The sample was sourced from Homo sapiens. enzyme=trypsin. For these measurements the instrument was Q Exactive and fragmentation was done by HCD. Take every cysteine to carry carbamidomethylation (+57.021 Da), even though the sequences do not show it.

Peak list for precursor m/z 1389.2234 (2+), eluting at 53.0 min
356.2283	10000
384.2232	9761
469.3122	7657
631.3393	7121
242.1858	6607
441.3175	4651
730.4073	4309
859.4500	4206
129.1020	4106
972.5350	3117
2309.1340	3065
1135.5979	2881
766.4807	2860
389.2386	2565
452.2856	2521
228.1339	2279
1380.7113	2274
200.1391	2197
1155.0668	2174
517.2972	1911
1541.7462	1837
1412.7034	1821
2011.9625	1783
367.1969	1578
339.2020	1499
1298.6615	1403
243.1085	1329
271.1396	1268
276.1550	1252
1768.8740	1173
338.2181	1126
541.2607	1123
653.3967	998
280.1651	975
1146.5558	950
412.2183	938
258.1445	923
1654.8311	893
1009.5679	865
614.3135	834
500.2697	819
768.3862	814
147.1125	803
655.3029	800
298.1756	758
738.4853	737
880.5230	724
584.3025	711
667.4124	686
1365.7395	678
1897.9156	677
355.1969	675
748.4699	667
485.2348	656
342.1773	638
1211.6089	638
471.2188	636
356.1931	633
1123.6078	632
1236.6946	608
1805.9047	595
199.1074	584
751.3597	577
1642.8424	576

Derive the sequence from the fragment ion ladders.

Taking the precursor at m/z 1389.2234 with its charge of 2+, we get a neutral mass of 2776.432 Da.

We read the y series from the C-terminus, starting from water plus a proton (19.018):
y1 147.1125: +128.0947 = K
y2 276.1550: +129.0425 = E
y3 389.2386: +113.0836 = L/I
y4 517.2972: +128.0586 = Q
y5 631.3393: +114.0421 = N
y6 730.4073: +99.0680 = V
y7 859.4500: +129.0427 = E
y8 972.5350: +113.0850 = L/I
y9 1135.5979: +163.0629 = Y
y10 1298.6615: +163.0636 = Y
y11 1412.7034: +114.0419 = N
y12 1541.7462: +129.0428 = E
y13 1654.8311: +113.0849 = L/I
y14 1768.8740: +114.0429 = N
y15 1897.9156: +129.0416 = E
y16 2011.9625: +114.0469 = N
y 2309.1340: +297.1715 = an unread stretch
Whole peptide (MH+) minus the last y ion: 468.31 = an unread stretch

b series, read from the N-terminus, starting from a proton (1.007):
b2 242.1858: +241.1785 = a mass that would fit K + L/I
b3 356.2283: +114.0425 = N
b4 469.3122: +113.0839 = L/I
b6 667.4124: +198.1002 = a mass that would fit P + T
b7 766.4807: +99.0683 = V
b8 880.5230: +114.0423 = N
b9 1009.5679: +129.0449 = E
b10 1123.6078: +114.0399 = N
b11 1236.6946: +113.0868 = L/I
b12 1365.7395: +129.0449 = E
b14 1642.8424: +277.1029 = a mass that would fit N + Y
b15 1805.9047: +163.0623 = Y

Sequence with mass gaps: {241.1785}NL{198.1002}VNENLENYYLEVNQLEK. L is written for L/I.

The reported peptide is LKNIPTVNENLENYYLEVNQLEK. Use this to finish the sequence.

241.1785 = LK (calculated 241.179)
198.1002 = PT (calculated 198.100)
Total: 2776.428 Da calculated, 2776.432 Da from the precursor.

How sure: almost certain, 99%
Peak labels: 147.1125 y1 | 276.1550 y2 | 389.2386 y3 | 517.2972 y4 | 631.3393 y5 | 730.4073 y6 | 859.4500 y7 | 972.5350 y8 | 1135.5979 y9 | 1298.6615 y10 | 1412.7034 y11 | 1541.7462 y12 | 1654.8311 y13 | 1768.8740 y14 | 1897.9156 y15 | 2011.9625 y16 | 2309.1340 y19 | 1155.0668 y19^2 | 1211.6089 y20^2 | 242.1858 b2 | 356.2283 b3 | 469.3122 b4 | 667.4124 b6 | 766.4807 b7 | 880.5230 b8 | 1009.5679 b9 | 1123.6078 b10 | 1236.6946 b11 | 1365.7395 b12 | 1642.8424 b14 | 1805.9047 b15 | 129.1020 y1-H2O | 258.1445 y2-H2O | 500.2697 y4-NH3 | 614.3135 y5-NH3 | 1146.5558 y19-NH3^2 | 338.2181 b3-H2O | 339.2020 b3-NH3 | 452.2856 b4-NH3 | 748.4699 b7-H2O | 441.3175 a4 | 738.4853 a7 | 1380.7113 precursor-NH3^2 | 199.1074 internal PT | 200.1391 internal NI-CO | 228.1339 internal NI | 243.1085 internal NQ | 280.1651 internal PTV-H2O | 298.1756 internal PTV | 342.1773 internal VNQ | 356.1931 internal NQL | 412.2183 internal PTVN | 471.2188 internal NENL | 485.2348 internal NQLE | 541.2607 internal PTVNE | 655.3029 internal PTVNEN